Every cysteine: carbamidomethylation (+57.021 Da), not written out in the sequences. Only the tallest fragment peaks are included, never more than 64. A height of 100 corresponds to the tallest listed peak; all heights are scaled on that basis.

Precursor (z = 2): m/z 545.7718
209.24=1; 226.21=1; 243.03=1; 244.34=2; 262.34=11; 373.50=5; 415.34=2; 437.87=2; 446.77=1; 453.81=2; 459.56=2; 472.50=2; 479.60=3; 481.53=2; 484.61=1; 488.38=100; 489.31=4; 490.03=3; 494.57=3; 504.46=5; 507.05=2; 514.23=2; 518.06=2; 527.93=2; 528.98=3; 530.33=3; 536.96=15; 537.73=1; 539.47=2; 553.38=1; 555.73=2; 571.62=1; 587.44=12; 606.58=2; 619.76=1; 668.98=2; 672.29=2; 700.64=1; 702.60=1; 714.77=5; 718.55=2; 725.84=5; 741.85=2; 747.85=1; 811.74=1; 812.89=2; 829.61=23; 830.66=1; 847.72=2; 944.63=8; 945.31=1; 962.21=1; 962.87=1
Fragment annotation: y2 +DK 262.34, y4 +LE 504.46, y6 +VD 718.55, y7++ +R 437.87, y8++ +T 488.38, b3 +DTR 373.50, b5 +VD 587.44, b7 +LE 829.61, b8 +D 944.63, y8-H2O++ 479.60, precursor-H2O++ 536.96, b7 iso1 830.66
Sequence: DTRVDLEDK [0.99]
PTMs: none
Elemental formula: C44H75N13O19
Intensity explained: 71%
Cleavages seen: 6 of 8
Residues whose order the peaks leave open: V4-D5, L6-E7

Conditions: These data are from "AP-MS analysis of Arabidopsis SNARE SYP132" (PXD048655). The sample was taken from Arabidopsis thaliana. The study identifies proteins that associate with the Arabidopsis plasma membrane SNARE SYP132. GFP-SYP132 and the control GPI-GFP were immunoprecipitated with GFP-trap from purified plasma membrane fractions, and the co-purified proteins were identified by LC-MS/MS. Conditions of this sample: material: plasma membrane fraction, GFP-trap co-immunoprecipitate. Protease used: trypsin. Spectra from LTQ Orbitrap Elite, fragmentation method CID. Expect fragment mass errors of up to 0.5 m/z.